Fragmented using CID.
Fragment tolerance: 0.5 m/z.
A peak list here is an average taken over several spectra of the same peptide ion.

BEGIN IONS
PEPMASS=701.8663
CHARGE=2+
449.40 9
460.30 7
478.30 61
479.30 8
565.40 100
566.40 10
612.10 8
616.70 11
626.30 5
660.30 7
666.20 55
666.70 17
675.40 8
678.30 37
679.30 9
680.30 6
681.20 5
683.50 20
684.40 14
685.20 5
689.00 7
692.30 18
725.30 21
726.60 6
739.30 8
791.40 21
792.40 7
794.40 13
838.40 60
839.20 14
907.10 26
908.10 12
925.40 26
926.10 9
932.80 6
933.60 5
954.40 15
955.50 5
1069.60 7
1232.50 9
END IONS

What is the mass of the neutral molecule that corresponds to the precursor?
First m/z − 1.00728, then × 2: 1401.718 Da.

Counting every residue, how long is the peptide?
12 residues in total.

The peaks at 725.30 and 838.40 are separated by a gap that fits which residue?
Gap: 113.10 | Match: leucine or isoleucine (L/I) | Residue mass: 113.08

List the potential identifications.
VAYDYLISPSFK, probability 99%

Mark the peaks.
[(460.30, "y4-H2O+"), (478.30, "y4+"), (479.30, "y4+ iso1"), (565.40, "y5+"), (566.40, "y5+ iso1"), (612.10, "b5+"), (616.70, "y10++"), (660.30, "y6-H2O+"), (678.30, "y6+"), (679.30, "y6+ iso1"), (725.30, "b6+"), (791.40, "y7+"), (792.40, "y7+ iso1"), (838.40, "b7+"), (925.40, "b8+"), (954.40, "y8+"), (955.50, "y8+ iso1"), (1069.60, "y9+"), (1232.50, "y10+")]

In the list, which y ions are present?
y4, y5, y6, y7, y8, y9 and y10.

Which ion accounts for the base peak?
m/z 565.40 = y5+; the last 5 residues (SPSFK), charge 1+.

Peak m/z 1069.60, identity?
m/z 1069.60 = y9+; the last 9 residues (DYLISPSFK), charge 1+.

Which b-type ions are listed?
b5, b6, b7 and b8.